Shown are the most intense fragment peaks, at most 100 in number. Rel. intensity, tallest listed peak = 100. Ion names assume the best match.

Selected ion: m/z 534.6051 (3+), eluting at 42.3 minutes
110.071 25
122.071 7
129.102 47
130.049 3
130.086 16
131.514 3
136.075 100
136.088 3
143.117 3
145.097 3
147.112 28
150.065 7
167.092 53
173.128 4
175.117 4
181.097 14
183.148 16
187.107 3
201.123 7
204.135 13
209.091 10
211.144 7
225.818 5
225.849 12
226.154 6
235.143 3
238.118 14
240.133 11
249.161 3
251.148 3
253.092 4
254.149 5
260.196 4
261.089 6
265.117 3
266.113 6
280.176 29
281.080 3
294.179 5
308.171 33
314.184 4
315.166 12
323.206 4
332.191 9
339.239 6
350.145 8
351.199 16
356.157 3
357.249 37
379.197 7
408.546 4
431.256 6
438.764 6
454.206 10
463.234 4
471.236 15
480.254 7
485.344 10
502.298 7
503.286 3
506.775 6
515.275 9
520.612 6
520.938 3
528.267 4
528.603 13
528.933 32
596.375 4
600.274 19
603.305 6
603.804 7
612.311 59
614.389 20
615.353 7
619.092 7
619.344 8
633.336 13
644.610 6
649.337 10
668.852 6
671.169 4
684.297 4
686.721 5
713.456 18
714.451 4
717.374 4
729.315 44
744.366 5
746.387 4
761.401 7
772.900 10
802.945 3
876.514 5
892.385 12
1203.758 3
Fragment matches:
- y1 +K, 147.11
- y2 +G, 204.14
- y3 +Q, 332.19
- y4 +V, 431.26
- y5 +A, 502.30
- y6 +M, 633.34
- y7 +Q, 761.40
- y11++, 612.31
- y12++ +L, 668.85
- y13++ +P, 717.37
- y14++ +Q[Ammonia-loss], 772.90
- b3 +GQ[Ammonia-loss]P, 266.11
- b4 +L, 379.20
- y1-H2O, 129.10
- y1-NH3, 130.09
- y2-NH3, 187.11
- y3-NH3, 315.17
- y7-NH3, 744.37
- y11-H2O++, 603.31
- y11-NH3++, 603.80
- b7-NH3++, 356.16
- a3, 238.12
- a4, 351.20
- prec-H2O+++, 528.60
- prec-NH3+++, 528.93
- PDH internal, 350.15
- imm. H, 110.07
Rank 1: GQ[Ammonia-loss]PLPDHLQMAVQGK 0.75
Neutral mass: 1600.793 Da

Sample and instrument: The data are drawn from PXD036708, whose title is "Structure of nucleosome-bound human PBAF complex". Species sampled: Homo sapiens. The sample: strain: Expi293F; material: purified recombinant PBAF complex bound to acetylated nucleosome; treatment: DSS cross-linking with ADP-BeF3. Proteins were digested with trypsin. The fragmentation method was HCD, and the measurements were made on Q Exactive.